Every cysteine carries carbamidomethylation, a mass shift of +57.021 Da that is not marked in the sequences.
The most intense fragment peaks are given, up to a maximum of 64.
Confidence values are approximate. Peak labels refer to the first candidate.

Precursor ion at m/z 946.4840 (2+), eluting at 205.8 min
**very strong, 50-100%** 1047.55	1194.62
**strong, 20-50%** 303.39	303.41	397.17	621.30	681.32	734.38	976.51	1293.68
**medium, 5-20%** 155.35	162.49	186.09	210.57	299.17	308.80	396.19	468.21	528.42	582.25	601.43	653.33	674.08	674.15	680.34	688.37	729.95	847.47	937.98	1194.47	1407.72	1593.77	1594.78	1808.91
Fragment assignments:
y6	621.30
y7 +I	734.38
y8 +I	847.47
y9 +E	976.51
y10 +A	1047.55
y11 +F	1194.62
y12 +V	1293.68
y13 +N	1407.72
y15 +DA	1593.77
b2 +QG	186.09
b3 +L	299.17
b4-H2O	396.19
b4-NH3	397.17
b5-NH3	468.21
b6-NH3	582.25
b7-H2O	680.34
b7-NH3	681.32
prec-NH3++	937.98
y15 iso1	1594.78
ID: QGLDANVFAEIINSSTGR 0.99
Elemental formula: C80H130N24O29; Monoisotopic mass: 1890.9436 Da; Mass error: +5.2 ppm; Bond coverage: 10 of 17; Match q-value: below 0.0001; Measured neutral mass: 1890.953 Da; Residues whose order the peaks leave open: Q1-G2, D4-A5, N13-R18

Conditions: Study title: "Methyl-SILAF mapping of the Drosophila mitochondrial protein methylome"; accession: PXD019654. Species of origin: Drosophila melanogaster. Digest: trypsin. The method of fragmentation was HCD.